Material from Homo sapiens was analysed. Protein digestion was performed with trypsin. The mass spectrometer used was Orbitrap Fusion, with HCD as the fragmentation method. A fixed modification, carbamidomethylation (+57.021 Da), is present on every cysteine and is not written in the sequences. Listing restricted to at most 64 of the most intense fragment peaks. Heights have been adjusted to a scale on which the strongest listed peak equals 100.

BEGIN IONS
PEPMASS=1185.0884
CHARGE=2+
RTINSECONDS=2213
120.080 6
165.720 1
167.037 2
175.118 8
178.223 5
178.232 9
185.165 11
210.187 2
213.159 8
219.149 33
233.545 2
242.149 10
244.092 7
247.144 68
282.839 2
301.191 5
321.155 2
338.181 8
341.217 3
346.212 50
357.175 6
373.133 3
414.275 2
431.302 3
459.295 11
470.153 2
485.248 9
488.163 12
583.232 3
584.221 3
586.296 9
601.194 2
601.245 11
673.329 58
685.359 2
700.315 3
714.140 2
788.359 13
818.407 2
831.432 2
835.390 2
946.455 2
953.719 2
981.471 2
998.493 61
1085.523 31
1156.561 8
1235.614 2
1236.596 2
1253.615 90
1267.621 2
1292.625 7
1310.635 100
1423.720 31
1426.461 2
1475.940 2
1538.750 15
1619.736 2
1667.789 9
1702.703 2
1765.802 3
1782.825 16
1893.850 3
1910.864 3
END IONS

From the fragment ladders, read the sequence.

The precursor is at m/z 1185.0884, its charge is 2+, and its neutral mass is 2368.162 Da.

Reading from the C-terminal end, the y series starts at water plus a proton (19.018):
y1 175.118: +156.100 = R
y2 338.181: +163.063 = Y
y3 485.248: +147.067 = F
y4 586.296: +101.048 = T
y5 673.329: +87.033 = S
y6 788.359: +115.030 = D
y8 998.493: +210.134 = a gap consistent with L/I + P
y9 1085.523: +87.030 = S
y10 1156.561: +71.038 = A
y11 1253.615: +97.054 = P
y12 1310.635: +57.020 = G
y13 1423.720: +113.085 = L/I
y14 1538.750: +115.030 = D
y15 1667.789: +129.039 = E
y16 1782.825: +115.036 = tentatively D
y17 1910.864: +128.039 = Q
The last y ion falls 458.31 short of MH+, which corresponds to an unread stretch

b series read N-terminus first; origin at a proton (1.007):
b2 247.144: +246.137 = a gap consistent with F + V
b3 346.212: +99.068 = V
b4 459.295: +113.083 = L/I
b? 831.432: +372.137 = an unread stretch
b? 946.455: +115.023 = D

These steps get as far as (246.137 Da)VLQ(115.036 Da)EDLGPAS(210.134 Da)DSTFYR, leaving the gaps open. L = Leu or Ile.

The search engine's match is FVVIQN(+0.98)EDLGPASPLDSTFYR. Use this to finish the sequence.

246.137 = FV (calculated 246.137)
115.036 = N(+0.98) (calculated 115.027)
210.134 = PL (calculated 210.137)
The peptide's calculated mass is 2368.159 Da.

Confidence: almost certain
Peak annotations:
y1: 175.118
y2: 338.181
y3: 485.248
y4: 586.296
y5: 673.329
y6: 788.359
y8: 998.493
y9: 1085.523
y10: 1156.561
y11: 1253.615
y12: 1310.635
y13: 1423.720
y14: 1538.750
y15: 1667.789
y16: 1782.825
y17: 1910.864
b2: 247.144
b3: 346.212
b4: 459.295
b7: 831.432
b8: 946.455
y2-NH3: 321.155
y8-NH3: 981.471
y11-H2O: 1235.614
y11-NH3: 1236.596
y12-H2O: 1292.625
y16-NH3: 1765.802
y17-NH3: 1893.850
b6-NH3: 685.359
b12-NH3: 1267.621
a2: 219.149
a4: 431.302
internal VI-CO: 185.165
internal VI: 213.159
internal IQ: 242.149
internal QN(+0.98): 244.092
internal VIQ: 341.217
internal IQN(+0.98): 357.175
internal QN(+0.98)E: 373.133
internal QN(+0.98)ED: 488.163
immonium F: 120.080